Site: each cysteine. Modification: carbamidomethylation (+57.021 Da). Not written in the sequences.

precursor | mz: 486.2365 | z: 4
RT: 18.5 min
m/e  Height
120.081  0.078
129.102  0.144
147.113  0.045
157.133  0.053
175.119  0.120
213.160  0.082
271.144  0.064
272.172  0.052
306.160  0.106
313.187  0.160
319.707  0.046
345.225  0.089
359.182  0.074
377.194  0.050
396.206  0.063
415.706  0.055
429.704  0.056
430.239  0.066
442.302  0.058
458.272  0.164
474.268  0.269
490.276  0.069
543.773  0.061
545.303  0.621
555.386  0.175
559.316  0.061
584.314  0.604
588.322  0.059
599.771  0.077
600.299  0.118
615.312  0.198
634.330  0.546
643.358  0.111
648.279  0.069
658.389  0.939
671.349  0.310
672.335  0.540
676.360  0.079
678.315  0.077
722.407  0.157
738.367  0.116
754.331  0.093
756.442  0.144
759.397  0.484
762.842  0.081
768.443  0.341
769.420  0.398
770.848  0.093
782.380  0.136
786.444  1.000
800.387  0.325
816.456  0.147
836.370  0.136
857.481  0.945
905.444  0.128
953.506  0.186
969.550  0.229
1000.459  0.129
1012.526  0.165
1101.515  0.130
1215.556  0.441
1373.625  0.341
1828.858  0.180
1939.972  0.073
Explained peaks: 175.12 y1 +R | 306.16 y2 +M | 738.37 y5 +RFE | 1000.46 y7 +FD | 1101.52 y8 +T | 1215.56 y9 +N | 1373.63 y11 +GT | 836.37 y6-NH3 | 599.77 y9-NH3++ | 678.32 y11-H2O++ | 770.85 y13-H2O++ | 120.08 imm(F)
Match: KAPSGQGTNTFDRFEMR
Match probability: 0.90
Modifications: none; Monoisotopic mass: 1940.9163 Da; Precursor error: +0.3 ppm; Explained intensity: 14%; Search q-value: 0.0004; Taxon: Chlamydomonas reinhardtii; Residues whose order the peaks leave open: K1-Q6, G7-T8, F11-D12, R13-E15
Probable second peptide in the scan: TKLVLVESPTNPR, 3+, precursor 485.28. Ions: 272.17 y2 | 442.30 b4 | 555.39 b5 | 584.31 y5 | 671.35 y6 | 800.39 y7

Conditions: Organism: Chlamydomonas reinhardtii. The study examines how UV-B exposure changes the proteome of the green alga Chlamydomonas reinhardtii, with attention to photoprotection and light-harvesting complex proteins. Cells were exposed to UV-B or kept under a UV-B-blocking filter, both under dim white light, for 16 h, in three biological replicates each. Proteins were cut into peptides with trypsin. Mass spectrometer: Q Exactive HF.